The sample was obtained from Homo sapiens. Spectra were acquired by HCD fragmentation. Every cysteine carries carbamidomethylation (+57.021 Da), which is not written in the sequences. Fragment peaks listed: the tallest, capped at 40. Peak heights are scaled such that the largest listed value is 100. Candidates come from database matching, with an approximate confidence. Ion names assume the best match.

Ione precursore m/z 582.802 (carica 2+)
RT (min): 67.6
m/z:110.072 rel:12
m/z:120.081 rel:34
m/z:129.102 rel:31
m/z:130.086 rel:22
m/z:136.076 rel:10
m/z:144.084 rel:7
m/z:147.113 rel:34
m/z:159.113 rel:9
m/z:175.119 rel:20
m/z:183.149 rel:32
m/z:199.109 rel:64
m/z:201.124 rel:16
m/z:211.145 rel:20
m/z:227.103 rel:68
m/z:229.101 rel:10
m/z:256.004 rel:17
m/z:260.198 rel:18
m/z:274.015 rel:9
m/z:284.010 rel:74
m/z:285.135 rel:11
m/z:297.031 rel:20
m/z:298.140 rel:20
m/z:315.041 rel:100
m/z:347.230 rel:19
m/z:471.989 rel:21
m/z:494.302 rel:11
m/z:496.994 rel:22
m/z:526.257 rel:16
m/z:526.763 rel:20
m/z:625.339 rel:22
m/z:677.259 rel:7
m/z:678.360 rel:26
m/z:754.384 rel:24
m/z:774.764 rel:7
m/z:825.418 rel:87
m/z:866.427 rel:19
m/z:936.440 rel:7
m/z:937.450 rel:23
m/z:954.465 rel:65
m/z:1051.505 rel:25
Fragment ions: 147.113: y1 +K, 260.198: y2 +L, 347.230: y3 +S, 494.302: y4 +F, 625.339: y5 +M, 754.384: y6 +E, 825.418: y7 +A, 954.465: y8 +E, 1051.505: y9 +P, 526.257: y9++, 211.145: b2 +LP, 129.102: y1-H2O, 130.086: y1-NH3, 936.440: y8-H2O, 937.450: y8-NH3, 183.149: a2, 199.109: int(PE-CO), 201.124: int(SL), 227.103: int(PE), 298.140: int(PEA), 120.081: imm(F), 526.763: y9++ 13C
Sequences that fit:
#1 LPEAEMFSLK (confidence 0.99)
Theoretical neutral mass: 1163.5896 Da; Backbone bonds with an ion: 9 of 9; Protein: High affinity cationic amino acid transporter 1 (SLC7A1, P30825); Observed mass: 1163.589 Da; Residues the ladder does not order: none